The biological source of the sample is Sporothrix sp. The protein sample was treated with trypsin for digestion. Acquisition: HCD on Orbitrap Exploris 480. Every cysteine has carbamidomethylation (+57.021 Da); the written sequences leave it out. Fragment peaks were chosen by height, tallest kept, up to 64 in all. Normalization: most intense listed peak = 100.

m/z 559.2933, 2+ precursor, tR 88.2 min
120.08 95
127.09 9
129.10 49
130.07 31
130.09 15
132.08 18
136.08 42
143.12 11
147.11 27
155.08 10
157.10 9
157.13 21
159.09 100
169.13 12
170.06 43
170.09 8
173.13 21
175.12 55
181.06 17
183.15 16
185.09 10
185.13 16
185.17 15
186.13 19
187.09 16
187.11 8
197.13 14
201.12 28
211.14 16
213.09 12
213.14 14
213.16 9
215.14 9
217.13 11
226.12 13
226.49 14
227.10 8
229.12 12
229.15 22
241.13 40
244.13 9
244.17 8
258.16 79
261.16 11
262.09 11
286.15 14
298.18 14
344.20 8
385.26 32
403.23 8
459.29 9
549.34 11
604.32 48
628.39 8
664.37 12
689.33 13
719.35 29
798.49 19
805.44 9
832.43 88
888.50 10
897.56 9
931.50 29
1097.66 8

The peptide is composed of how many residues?
9 residues in total.

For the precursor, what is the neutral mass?
Neutral mass: 1116.572 Da; formula: (m/z − 1.00728) × 2.

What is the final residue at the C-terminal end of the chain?
R, that is, arginine.

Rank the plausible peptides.
WVLDGWSVR - secure

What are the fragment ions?
imm(W) = 159.09 | y1 = 175.12 | a2 = 258.16 | b2 = 286.15 | y5 = 604.32 | y6 = 719.35 | y7 = 832.43 | y8 = 931.50